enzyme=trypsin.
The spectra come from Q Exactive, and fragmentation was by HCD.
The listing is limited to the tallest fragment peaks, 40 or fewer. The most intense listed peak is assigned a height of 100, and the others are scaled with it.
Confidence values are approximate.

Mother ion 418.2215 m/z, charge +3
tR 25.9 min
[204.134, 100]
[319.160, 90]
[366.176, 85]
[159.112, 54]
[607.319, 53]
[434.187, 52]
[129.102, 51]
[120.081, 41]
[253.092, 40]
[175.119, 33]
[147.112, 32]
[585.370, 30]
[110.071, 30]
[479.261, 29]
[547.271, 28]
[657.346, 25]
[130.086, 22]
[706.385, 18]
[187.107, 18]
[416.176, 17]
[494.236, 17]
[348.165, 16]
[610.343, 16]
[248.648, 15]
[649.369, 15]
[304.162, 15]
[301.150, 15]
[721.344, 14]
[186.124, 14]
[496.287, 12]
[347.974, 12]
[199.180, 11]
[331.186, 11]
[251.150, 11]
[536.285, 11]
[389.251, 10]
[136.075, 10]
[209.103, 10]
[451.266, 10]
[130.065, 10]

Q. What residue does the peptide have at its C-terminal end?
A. Lysine (K).

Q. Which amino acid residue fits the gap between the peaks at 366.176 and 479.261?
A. The spacing of 113.085 matches leucine or isoleucine (L/I), whose residue mass is 113.084.

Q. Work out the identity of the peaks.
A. {"147.11": "y1", "204.13": "y2", "319.16": "y3", "434.19": "y4", "547.27": "y5", "366.18": "b3", "479.26": "b4", "607.32": "b5", "304.16": "b5 2+", "706.39": "b6", "129.10": "y1-H2O", "130.09": "y1-NH3", "186.12": "y2-H2O", "187.11": "y2-NH3", "301.15": "y3-H2O", "416.18": "y4-H2O", "348.17": "b3-H2O", "451.27": "a4", "251.15": "internal-HI", "253.09": "internal-DH", "494.24": "internal-DHIQ", "110.07": "imm(H)"}

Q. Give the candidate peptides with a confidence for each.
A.
- LDHIQVLDN(+0.98)GK	confident, 99%